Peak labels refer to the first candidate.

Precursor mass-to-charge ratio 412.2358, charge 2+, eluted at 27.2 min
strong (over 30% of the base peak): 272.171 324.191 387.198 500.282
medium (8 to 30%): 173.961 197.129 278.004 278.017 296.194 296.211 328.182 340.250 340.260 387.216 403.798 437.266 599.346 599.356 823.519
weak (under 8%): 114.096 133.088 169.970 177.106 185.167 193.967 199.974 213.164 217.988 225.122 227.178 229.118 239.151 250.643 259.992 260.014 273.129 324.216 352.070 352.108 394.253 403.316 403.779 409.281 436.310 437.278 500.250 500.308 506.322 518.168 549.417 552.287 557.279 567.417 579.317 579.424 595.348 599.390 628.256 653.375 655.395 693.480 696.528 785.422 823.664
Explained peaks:
272.171 → y2 +PR
387.198 → y3 +D
500.282 → y4 +L
250.643 → y4++
599.356 → y5 +V
225.122 → b2 +[Gln->pyro-Glu]-QL
324.191 → b3 +V
437.278 → b4 +L
197.129 → a2
296.194 → a3
409.281 → a4
229.118 → int(LD)
ID: [Gln->pyro-Glu]-QLVLDPR
Confidence: favoured, 80%
Other possibilities: something else [outside chance, 20%]

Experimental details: Sample: Opisthorchis viverrini. Recorded for this sample: material: 120k extracellular vesicles from adult worm excretory/secretory products; medium: RPMI 1640 with 1% glucose; fraction: gel slice 4. The digestion used trypsin. The instrument in this experiment was TripleTOF 6600.